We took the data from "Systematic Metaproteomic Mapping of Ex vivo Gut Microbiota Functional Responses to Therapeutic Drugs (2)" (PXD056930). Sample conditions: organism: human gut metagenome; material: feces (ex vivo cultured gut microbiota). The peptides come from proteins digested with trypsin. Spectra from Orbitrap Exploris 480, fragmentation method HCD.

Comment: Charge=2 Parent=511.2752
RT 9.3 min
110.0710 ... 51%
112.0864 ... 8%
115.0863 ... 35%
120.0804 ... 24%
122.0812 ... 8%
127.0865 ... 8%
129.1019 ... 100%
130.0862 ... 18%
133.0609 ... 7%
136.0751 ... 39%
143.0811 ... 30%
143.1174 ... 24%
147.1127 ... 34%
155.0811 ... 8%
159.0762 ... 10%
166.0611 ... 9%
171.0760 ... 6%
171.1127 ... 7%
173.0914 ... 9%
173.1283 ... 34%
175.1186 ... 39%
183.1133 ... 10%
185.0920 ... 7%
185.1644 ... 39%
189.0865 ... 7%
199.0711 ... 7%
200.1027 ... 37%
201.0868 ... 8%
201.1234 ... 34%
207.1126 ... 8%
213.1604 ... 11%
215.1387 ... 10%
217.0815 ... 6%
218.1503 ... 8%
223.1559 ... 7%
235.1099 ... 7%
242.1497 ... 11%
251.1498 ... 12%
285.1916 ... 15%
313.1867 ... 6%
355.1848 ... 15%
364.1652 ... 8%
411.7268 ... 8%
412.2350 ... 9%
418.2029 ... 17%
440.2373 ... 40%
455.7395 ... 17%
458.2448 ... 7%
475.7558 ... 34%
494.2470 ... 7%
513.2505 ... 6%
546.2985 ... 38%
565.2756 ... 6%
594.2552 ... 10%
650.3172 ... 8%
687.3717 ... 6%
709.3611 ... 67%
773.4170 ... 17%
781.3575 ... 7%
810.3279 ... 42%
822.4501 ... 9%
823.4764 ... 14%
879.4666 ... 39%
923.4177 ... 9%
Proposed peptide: AAGLYKNER, probability 99%
Mods: none | Elemental formula: C44H72N14O14 | Precursor mass error: +0.6 ppm | Share of listed intensity explained: 41% | Bonds covered: 7 of 8 | Residues the ladder does not order: N7-E8
Peak annotations:
175.1186  y1
418.2029  y3
546.2985  y4
709.3611  y5
355.1848  y5++
822.4501  y6
411.7268  y6++
879.4666  y7
440.2373  y7++
475.7558  y8++
143.0811  b2
200.1027  b3
313.1867  b4
115.0863  a2
285.1916  a4
242.1497  internal AGL
112.0864  imm. R-NH3
136.0751  imm. Y